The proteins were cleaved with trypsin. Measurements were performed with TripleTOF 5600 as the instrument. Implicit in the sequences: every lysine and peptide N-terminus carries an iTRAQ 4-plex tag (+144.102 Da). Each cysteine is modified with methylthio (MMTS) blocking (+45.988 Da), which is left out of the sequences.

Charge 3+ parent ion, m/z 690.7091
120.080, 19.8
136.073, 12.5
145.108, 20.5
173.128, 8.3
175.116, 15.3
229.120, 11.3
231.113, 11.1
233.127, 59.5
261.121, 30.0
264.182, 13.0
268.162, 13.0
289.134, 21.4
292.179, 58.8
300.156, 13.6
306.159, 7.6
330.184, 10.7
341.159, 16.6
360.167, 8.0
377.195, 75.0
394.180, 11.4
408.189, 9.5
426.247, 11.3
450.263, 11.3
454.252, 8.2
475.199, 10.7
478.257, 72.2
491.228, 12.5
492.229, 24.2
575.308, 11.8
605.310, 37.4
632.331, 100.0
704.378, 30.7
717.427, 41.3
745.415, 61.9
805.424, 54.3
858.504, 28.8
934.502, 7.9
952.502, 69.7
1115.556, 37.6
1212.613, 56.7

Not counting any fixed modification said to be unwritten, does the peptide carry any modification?
No reportable modification.

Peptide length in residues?
16 residues long.

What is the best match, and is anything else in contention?
FWPGLLPYFTVLDAMR
Est. probability: 0.99

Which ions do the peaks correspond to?
632.331: b4
377.195: y3
478.257: b2
952.502: y8
745.415: b5
292.179: b1
1212.613: y10
805.424: y7
1115.556: y9
605.310: y5
704.378: y6
858.504: b6
492.229: y4
289.134: y2-NH3
145.108: tag ion
120.080: immonium F
341.159: WPG internal
175.116: y1
300.156: LDA internal
264.182: a1
575.308: b3
229.120: LD internal
450.263: a2
475.199: y4-NH3
408.189: PYF internal
360.167: y3-NH3
306.159: y2

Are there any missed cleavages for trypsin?
Count: 0.

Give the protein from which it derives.
Octanoyltransferase (lipB, A0A2W1KE34), residues 9 to 24.